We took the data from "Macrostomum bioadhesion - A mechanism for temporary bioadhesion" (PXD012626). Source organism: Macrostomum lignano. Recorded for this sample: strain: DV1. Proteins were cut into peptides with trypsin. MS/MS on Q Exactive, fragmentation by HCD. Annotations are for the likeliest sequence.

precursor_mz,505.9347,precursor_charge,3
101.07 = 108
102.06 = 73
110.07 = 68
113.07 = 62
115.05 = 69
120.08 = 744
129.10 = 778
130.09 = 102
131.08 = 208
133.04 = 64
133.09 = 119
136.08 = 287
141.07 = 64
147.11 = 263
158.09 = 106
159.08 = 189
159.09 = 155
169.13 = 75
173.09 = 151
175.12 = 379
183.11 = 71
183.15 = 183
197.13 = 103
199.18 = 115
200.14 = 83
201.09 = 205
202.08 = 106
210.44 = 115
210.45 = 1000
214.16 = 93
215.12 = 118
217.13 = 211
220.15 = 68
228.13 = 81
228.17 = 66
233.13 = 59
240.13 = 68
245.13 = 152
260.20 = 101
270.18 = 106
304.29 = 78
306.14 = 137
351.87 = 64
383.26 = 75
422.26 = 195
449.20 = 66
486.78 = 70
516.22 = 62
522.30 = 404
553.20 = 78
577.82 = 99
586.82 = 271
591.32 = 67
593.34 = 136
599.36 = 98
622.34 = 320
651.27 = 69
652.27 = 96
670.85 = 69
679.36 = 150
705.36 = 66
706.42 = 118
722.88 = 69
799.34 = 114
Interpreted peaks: 175.12 is y1 +R | 422.26 is y7++ | 486.78 is y8++ +E | 522.30 is y9++ +A | 586.82 is y10++ +E | 622.34 is y11++ +A | 679.36 is y12++ +N | 722.88 is y13++ +S | 159.08 is b2 +AS | 158.09 is y1-NH3 | 599.36 is y5-NH3 | 577.82 is y10-H2O++ | 670.85 is y12-NH3++ | 141.07 is b2-H2O | 131.08 is a2 | 101.07 is Q immonium | 102.06 is E immonium
Candidates:
#1 ASNAEAEVQALTRR (confident)
Formula: C61H106N22O23
Monoisotopic mass: 1514.7801 Da
Bonds covered: 8 of 13
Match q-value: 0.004
Observed mass: 1514.782 Da